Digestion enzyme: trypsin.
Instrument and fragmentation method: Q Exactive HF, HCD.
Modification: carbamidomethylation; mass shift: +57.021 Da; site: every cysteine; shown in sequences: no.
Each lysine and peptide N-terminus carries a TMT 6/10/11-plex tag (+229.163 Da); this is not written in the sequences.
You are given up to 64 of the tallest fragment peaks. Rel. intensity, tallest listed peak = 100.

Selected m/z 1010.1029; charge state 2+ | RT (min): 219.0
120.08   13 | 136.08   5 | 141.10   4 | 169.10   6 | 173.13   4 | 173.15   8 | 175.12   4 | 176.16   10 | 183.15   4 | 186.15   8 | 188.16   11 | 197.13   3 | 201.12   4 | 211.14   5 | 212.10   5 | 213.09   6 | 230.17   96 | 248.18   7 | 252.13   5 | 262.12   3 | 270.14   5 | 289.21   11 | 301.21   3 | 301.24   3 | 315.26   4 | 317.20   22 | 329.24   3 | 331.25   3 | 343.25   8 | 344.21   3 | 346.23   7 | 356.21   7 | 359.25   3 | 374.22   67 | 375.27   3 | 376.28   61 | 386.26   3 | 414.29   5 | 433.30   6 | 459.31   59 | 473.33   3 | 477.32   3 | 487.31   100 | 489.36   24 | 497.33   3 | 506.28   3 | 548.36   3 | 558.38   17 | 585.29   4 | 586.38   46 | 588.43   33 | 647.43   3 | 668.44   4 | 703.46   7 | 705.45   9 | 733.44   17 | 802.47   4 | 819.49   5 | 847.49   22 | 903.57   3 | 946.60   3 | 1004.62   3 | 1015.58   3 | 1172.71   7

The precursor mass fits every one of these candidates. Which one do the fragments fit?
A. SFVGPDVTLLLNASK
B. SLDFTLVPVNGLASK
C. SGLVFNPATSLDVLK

SGLVFNPATSLDVLK, candidate C. Count the b and y ions that match: 2 for A, 3 for B and 14 for C.

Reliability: very high, 99%
What each peak is: y_1 376.28, y_2 489.36, y_3 588.43, y_4 703.46, y_6 903.57, y_7 1004.62, y_9 1172.71, b_1 317.20, b_2 374.22, b_3 487.31, b_4 586.38, b_5 733.44, b_6 847.49, b_8 1015.58, y_1-NH3 359.25, b_2-H2O 356.21, a_1 289.21, a_2 346.23, a_3 459.31, a_4 558.38, a_5 705.45, a_6 819.49, internal PA-CO 141.10, internal PA 169.10, internal SL-CO 173.13, internal SL 201.12, internal NP 212.10, internal PAT-H2O 252.13, internal FN 262.12, internal PAT 270.14, internal PATSLD 585.29, imm(F) 120.08, tag ion 230.17